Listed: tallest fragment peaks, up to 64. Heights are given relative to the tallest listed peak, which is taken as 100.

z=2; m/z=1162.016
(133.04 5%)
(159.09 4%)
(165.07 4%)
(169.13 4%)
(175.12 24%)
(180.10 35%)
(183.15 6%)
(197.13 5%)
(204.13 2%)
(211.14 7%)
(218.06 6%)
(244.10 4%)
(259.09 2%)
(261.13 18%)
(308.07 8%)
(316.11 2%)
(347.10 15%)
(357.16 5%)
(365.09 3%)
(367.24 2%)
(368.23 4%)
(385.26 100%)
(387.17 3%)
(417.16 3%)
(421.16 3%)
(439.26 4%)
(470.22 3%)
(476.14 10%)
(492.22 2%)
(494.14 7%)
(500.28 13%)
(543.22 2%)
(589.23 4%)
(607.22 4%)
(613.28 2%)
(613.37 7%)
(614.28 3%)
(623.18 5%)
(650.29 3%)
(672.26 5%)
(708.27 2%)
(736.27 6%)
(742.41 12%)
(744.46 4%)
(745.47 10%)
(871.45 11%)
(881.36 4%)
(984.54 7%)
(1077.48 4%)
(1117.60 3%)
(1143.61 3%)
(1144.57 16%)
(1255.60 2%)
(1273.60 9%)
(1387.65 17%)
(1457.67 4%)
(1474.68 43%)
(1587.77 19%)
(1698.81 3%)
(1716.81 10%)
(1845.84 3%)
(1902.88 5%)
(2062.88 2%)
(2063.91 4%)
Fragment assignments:
| m/z | ion |
|---|---|
| 175.12 | y1 +R |
| 385.26 | y3 +PI |
| 500.28 | y4 +D |
| 613.37 | y5 +I |
| 742.41 | y6 +E |
| 871.45 | y7 +E |
| 984.54 | y8 +L |
| 1144.57 | y9 +C[Carbamidomethyl] |
| 1273.60 | y10 +E |
| 1387.65 | y11 +N |
| 1474.68 | y12 +S |
| 1587.77 | y13 +L |
| 1716.81 | y14 +E |
| 1902.88 | y16 +GE |
| 261.13 | b2 +IM[Oxidation] |
| 421.16 | b3 +C[Carbamidomethyl] |
| 607.22 | b5 +GE |
| 736.27 | b6 +E |
| 367.24 | y3-H2O |
| 368.23 | y3-NH3 |
| 1255.60 | y10-H2O |
| 1698.81 | y14-H2O |
| 197.13 | b2-CH4SO |
| 357.16 | b3-CH4SO |
| 543.22 | b5-CH4SO |
| 672.26 | b6-CH4SO |
| 708.27 | a6 |
| 183.15 | internal-PI-CO |
| 211.14 | internal-PI |
| 218.06 | internal-C[Carbamidomethyl]G |
| 259.09 | internal-EE |
| 308.07 | internal-M[Oxidation]C[Carbamidomethyl] |
| 316.11 | internal-GEE |
| 347.10 | internal-C[Carbamidomethyl]GE |
| 365.09 | internal-M[Oxidation]C[Carbamidomethyl]G |
| 439.26 | internal-IDPI |
| 476.14 | internal-C[Carbamidomethyl]GEE |
| 494.14 | internal-M[Oxidation]C[Carbamidomethyl]GE |
| 133.04 | imm(C(cam)) |
Candidate: IM[Oxidation]C[Carbamidomethyl]GEELSNEC[Carbamidomethyl]LEEIDPIR
Conf.: confident, 99%
Calculated monoisotopic mass: 2322.0178 Da
Explained intensity: 78%
Bond coverage: 15 of 18
Stretches of unproven order: I1-M2, G4-E5, P17-I18

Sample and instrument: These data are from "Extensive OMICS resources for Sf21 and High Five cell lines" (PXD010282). Species listed for the study: Spodoptera frugiperda and Trichoplusia ni. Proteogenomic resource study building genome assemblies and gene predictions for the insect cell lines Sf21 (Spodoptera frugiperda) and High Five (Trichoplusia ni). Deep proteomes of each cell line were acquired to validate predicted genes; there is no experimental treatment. Proteins were subjected to digestion with trypsin. The peak lists were processed by MaxQuant, which moves fragments of known charge to their 1+ m/z.